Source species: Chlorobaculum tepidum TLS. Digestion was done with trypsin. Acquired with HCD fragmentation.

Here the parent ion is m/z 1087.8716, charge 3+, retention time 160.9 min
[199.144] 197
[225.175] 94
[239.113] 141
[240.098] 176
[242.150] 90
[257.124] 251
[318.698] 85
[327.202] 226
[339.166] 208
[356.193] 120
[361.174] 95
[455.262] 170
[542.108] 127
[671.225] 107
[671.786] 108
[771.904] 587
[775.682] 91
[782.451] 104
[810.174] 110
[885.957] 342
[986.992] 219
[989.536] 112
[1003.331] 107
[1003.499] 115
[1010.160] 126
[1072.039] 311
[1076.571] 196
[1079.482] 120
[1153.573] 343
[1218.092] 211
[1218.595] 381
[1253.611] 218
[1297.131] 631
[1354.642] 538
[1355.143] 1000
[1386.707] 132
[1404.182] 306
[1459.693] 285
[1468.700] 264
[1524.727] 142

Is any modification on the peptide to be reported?
No modification to report.

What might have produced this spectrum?
* VVQQVDSAEYGISDIDRYFSSSGALQLSAR (99%)

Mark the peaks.
199.14  b2
242.15  int LQ
257.12  int QQ
327.20  b3
356.19  int VQQ
455.26  b4
771.90  y14++
885.96  y16++
986.99  y18++
989.54  y10
1072.04  y20++
1076.57  y11
1153.57  y21++
1218.09  y22++
1218.60  y22++ isotope
1253.61  y23++
1297.13  y24++
1354.64  y25++
1355.14  y25++ isotope
1386.71  y13
1404.18  y26++
1459.69  y27-NH3++

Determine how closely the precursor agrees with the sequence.
Taking 1087.8723 as the calculated m/z, the error equals -0.6 ppm.